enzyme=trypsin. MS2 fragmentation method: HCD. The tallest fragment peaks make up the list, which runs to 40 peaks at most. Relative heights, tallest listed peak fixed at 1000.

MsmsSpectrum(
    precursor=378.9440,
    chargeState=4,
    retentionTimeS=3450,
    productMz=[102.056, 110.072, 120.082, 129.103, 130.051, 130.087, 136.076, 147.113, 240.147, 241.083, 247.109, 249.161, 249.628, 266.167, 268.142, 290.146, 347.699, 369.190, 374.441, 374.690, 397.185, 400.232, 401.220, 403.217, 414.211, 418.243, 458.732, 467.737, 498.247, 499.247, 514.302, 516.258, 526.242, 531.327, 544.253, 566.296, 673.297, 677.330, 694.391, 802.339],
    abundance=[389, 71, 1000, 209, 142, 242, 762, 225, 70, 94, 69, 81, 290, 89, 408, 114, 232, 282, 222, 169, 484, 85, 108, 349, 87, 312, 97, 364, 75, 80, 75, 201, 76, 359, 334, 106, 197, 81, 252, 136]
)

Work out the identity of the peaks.
| m/z | ion |
|---|---|
| 147.11 | y_1 |
| 418.24 | y_3 |
| 531.33 | y_4 |
| 266.17 | y_4++ |
| 694.39 | y_5 |
| 347.70 | y_5++ |
| 414.21 | b_3 |
| 129.10 | y_1-H2O |
| 130.09 | y_1-NH3 |
| 400.23 | y_3-H2O |
| 401.22 | y_3-NH3 |
| 514.30 | y_4-NH3 |
| 403.22 | y_6-H2O++ |
| 467.74 | y_7-H2O++ |
| 268.14 | b_2-NH3 |
| 397.19 | b_3-NH3 |
| 544.25 | b_4-NH3 |
| 673.30 | b_5-NH3 |
| 802.34 | b_6-NH3 |
| 374.44 | precursor-H2O++++ |
| 374.69 | precursor-NH3++++ |
| 102.06 | E immonium |
| 120.08 | F immonium |
| 136.08 | Y immonium |

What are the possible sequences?
1. QREFEEYIRDK (prob. 99%)

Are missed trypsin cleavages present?
The missed-cleavage count is 2, with no cut after R2 and R9.

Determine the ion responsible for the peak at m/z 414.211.
m/z 414.211, ion b_3, the first 3 residues (QRE), charge 1+.